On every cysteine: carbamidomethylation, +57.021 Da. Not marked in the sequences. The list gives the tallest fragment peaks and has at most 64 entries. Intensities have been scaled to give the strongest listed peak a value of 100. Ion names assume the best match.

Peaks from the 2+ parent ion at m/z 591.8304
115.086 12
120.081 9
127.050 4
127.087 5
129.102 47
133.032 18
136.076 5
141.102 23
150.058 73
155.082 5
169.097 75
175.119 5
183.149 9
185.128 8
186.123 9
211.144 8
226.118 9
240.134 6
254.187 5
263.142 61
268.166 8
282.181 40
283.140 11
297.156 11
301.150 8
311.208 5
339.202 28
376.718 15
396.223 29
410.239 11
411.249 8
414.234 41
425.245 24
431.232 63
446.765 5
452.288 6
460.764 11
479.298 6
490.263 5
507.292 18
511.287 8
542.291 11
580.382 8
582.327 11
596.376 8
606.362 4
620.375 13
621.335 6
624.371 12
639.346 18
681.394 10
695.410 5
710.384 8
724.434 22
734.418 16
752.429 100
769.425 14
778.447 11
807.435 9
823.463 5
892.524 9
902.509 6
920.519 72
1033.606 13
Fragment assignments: 150.06 = y1+ +M | 263.14 = y2+ +L | 431.23 = y4+ +PA | 769.43 = y8+ | 301.15 = b3+ +GDK | 414.23 = b4+ +L | 511.29 = b5+ +P | 624.37 = b6+ +L | 681.39 = b7+ +G | 752.43 = b8+ +A | 376.72 = b8++ | 425.25 = b9++ +P | 920.52 = b10+ +A | 460.76 = b10++ | 1033.61 = b11+ +L | 283.14 = b3-H2O+ | 396.22 = b4-H2O+ | 606.36 = b6-H2O+ | 734.42 = b8-H2O+ | 902.51 = b10-H2O+ | 596.38 = a6+ | 724.43 = a8+ | 892.52 = a10+ | 141.10 = AP-CO internal | 169.10 = AP internal | 183.15 = LP-CO internal | 185.13 = AL internal | 211.14 = LP internal | 226.12 = GAP internal | 240.13 = APA internal | 268.17 = PLG internal | 282.18 = PAL internal | 297.16 = GAPA internal | 339.20 = PLGA internal | 507.29 = PLGAPA internal
Hits:
1) GDKLPLGAPALM (0.99)
Mods: none | Molecular formula: C53H91N13O15S | Share of listed intensity explained: 76% | Bonds covered: 9 of 11 | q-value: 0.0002 | Observed mass: 1181.646 Da | Cleavage: one end was not made by the enzyme | Order taken from the database: G1-K3

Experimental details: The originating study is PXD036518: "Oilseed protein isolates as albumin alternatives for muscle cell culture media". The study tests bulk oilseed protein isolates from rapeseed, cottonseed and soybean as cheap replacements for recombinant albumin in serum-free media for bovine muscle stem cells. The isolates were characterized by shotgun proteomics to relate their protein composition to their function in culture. Experimental condition: organism: Brassica napus; material: rapeseed protein isolate; extract: alkaline extraction, acid precipitation, soluble at pH 7.2, ultrafiltration 3 kDa. Protease used: trypsin. The spectra come from Orbitrap Exploris 480, and fragmentation was by HCD.